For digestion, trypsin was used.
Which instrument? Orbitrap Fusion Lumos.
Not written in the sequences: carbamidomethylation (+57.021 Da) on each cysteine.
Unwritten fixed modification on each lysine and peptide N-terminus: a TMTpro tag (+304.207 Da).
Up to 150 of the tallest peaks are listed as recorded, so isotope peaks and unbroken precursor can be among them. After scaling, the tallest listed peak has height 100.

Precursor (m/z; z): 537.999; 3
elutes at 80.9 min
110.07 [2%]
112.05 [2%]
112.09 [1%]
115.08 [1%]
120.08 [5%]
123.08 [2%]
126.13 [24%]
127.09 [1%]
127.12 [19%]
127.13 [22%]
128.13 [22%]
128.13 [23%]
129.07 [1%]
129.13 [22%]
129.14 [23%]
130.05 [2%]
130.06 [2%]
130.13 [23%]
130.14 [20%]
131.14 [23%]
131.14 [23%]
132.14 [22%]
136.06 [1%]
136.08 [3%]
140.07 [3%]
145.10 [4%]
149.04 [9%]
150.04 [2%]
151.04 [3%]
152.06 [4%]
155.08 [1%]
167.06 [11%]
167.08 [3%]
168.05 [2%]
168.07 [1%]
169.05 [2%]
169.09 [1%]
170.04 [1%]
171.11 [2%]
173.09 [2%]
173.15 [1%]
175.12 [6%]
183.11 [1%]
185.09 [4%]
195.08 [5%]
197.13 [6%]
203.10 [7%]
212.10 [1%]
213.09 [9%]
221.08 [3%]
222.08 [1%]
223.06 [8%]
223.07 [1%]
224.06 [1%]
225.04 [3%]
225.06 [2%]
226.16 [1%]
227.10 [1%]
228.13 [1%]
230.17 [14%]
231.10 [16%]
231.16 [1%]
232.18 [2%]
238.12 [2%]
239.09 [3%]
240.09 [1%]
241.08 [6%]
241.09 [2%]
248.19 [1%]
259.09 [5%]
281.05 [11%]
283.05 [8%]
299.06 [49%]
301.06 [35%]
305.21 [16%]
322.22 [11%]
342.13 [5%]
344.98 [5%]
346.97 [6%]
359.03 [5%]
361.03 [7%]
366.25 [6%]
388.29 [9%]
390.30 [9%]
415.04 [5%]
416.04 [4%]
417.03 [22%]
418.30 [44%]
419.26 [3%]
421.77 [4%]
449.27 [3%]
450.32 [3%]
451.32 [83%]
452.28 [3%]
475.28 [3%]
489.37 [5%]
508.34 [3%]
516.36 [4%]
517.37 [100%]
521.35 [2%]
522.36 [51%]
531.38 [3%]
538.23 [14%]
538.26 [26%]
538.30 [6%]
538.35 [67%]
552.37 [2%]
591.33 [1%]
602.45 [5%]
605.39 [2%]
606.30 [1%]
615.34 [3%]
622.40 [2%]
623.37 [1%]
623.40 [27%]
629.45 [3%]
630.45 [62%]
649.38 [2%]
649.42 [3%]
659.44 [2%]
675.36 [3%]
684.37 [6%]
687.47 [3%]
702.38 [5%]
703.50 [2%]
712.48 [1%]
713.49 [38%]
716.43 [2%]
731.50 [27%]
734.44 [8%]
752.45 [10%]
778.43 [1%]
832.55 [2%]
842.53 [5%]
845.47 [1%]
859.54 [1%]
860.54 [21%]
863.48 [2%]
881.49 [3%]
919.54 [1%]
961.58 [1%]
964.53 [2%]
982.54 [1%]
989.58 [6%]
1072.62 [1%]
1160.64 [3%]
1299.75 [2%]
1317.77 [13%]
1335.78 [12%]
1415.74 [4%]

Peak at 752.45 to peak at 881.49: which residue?
The difference is 129.04, which corresponds to glutamate (E), residue mass 129.04.

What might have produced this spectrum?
{"LVITEETAK": "99%"}

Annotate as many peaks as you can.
[(126.13, "reporter"), (127.12, "reporter"), (127.13, "reporter"), (128.13, "reporter"), (128.13, "reporter"), (129.13, "reporter"), (129.14, "reporter"), (130.13, "reporter"), (130.14, "reporter"), (131.14, "reporter"), (131.14, "reporter"), (132.14, "reporter"), (145.10, "int(TA-CO)"), (155.08, "int(TA-H2O)"), (173.09, "int(TA)"), (203.10, "int(TE-CO)"), (213.09, "int(TE-H2O)"), (226.16, "y1++"), (231.10, "int(TE)"), (241.08, "int(EE-H2O)"), (259.09, "int(EE)"), (305.21, "whole tag"), (390.30, "a1"), (418.30, "b1"), (451.32, "y1"), (489.37, "a2"), (517.37, "b2"), (522.36, "y2"), (602.45, "a3"), (605.39, "y3-H2O"), (623.40, "y3"), (630.45, "b3"), (703.50, "a4"), (713.49, "b4-H2O"), (731.50, "b4"), (734.44, "y4-H2O"), (752.45, "y4"), (832.55, "a5"), (842.53, "b5-H2O"), (860.54, "b5"), (863.48, "y5-H2O"), (881.49, "y5"), (964.53, "y6-H2O"), (982.54, "y6"), (989.58, "b6"), (1072.62, "b7-H2O")]

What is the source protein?
Phenylalanine--tRNA ligase beta subunit (Farsb, Q9WUA2), residues 108 to 116.

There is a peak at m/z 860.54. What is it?
m/z 860.54 = b5; the first 5 residues (LVITE), charge 1+.

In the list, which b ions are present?
b1, b2, b3, b4, b5 and b6.